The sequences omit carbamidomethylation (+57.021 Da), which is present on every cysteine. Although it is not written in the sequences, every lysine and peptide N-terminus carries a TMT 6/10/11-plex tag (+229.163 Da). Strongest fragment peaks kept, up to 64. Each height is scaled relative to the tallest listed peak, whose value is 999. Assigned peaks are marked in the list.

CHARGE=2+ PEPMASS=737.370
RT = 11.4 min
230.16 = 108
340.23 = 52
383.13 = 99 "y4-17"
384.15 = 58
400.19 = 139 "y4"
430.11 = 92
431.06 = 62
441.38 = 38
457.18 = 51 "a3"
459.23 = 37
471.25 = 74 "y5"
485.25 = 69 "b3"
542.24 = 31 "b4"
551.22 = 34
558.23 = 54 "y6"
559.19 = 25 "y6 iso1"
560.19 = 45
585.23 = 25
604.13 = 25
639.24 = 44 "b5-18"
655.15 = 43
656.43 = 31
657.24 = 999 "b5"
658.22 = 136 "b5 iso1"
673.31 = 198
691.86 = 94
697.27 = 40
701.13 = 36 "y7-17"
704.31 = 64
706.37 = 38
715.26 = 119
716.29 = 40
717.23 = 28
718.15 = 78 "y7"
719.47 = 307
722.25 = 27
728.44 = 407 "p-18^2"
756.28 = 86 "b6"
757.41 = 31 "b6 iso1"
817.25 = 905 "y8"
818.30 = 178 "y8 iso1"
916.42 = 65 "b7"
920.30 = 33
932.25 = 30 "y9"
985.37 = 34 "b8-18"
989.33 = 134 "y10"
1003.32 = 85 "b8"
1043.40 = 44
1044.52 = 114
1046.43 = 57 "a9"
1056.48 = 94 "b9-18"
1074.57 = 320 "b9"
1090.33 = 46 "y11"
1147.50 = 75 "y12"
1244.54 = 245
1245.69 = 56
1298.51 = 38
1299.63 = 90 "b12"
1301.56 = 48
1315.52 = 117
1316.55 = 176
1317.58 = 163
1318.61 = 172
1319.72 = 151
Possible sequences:
#1 PGTGDVCSAPAGR: 99%
Share of listed intensity explained: 60%; Backbone bonds with an ion: 10 of 12; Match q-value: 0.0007; Source protein: Raftlin (RFTN1, Q14699); Protein's organism: Homo sapiens; Neutral mass: 1472.725 Da; Residues whose order the peaks leave open: P10-G12

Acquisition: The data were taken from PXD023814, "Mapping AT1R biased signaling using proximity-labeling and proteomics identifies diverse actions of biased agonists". In terms of species, the sample is from Homo sapiens. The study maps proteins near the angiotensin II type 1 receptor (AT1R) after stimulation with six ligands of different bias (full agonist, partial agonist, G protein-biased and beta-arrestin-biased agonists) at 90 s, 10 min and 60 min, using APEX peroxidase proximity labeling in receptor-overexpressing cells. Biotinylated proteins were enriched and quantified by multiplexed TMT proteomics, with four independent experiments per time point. Doxycycline-induced AT1R-APEX cells, biotin-phenol/H2O2 labeling, TCA precipitation, streptavidin enrichment, LysC/trypsin on-bead digestion, SL-TMT labeling and pooling, Sep-Pak C18; Orbitrap Fusion / Fusion Lumos LC-MS/MS. Proteins were digested with trypsin. Precursors were fragmented using CID. MS2 resolution: low (0.5 m/z tolerance).